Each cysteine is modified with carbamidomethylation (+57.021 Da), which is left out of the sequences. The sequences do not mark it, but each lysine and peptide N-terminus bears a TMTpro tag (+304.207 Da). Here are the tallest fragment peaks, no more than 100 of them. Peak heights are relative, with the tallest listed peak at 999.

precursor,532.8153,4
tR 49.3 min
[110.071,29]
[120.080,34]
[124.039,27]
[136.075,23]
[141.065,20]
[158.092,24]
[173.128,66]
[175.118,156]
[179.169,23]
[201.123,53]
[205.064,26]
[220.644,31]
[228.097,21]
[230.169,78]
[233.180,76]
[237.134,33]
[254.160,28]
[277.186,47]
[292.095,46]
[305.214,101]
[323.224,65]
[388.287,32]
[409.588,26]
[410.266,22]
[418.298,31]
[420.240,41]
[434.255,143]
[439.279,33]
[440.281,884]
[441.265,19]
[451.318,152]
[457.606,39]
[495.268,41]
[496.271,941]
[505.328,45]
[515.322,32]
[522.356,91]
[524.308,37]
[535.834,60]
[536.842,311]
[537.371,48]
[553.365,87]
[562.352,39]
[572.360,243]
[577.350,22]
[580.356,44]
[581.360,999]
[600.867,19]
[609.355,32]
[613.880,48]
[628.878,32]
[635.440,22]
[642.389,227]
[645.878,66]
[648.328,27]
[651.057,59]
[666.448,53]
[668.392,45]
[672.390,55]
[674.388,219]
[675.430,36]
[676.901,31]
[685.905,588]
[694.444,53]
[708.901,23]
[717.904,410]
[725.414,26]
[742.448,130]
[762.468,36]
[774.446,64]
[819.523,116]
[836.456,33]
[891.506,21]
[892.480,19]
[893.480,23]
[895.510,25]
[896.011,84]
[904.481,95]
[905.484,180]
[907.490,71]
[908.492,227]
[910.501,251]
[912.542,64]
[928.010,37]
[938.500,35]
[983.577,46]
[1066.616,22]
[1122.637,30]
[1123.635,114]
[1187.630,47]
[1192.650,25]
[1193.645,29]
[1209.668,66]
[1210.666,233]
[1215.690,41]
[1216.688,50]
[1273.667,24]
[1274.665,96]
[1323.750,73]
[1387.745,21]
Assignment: IYISGM(ox)APRPSLAK, 0.99
Chemical formula: C84[13C]14H164N20[15N]4O25S
Calculated monoisotopic mass: 2127.2371 Da
Cleavages seen: 11 of 13
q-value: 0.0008
Protein's organism: Homo sapiens
Precursor neutral mass: 2127.232 Da
Peak annotations: y1+ at 451.318; y2+ at 522.356; y3+ at 635.440; y5+ at 819.523; y5++ at 410.266; y7++ at 536.842; y8++ at 572.360; y9++ at 645.878; y10++ at 674.388; y11++ at 717.904; y12++ at 774.446; b1+ at 418.298; b2+ at 581.360; b3+ at 694.444; y2-NH3+ at 505.328; y9-CH4SO++ at 613.880; y10-CH4SO++ at 642.389; y11-CH4SO++ at 685.905; y11-H2O++ at 708.901; y12-CH4SO++ at 742.448; a2+ at 553.365; a3+ at 666.448; int(SGM(ox)) at 292.095; imm Y at 136.075; cleaved tag at 305.214

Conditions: The sample is from Homo sapiens. Digestion of the proteins employed trypsin. The peptide ions were fragmented by HCD; the mass spectrometer was Orbitrap Exploris 480.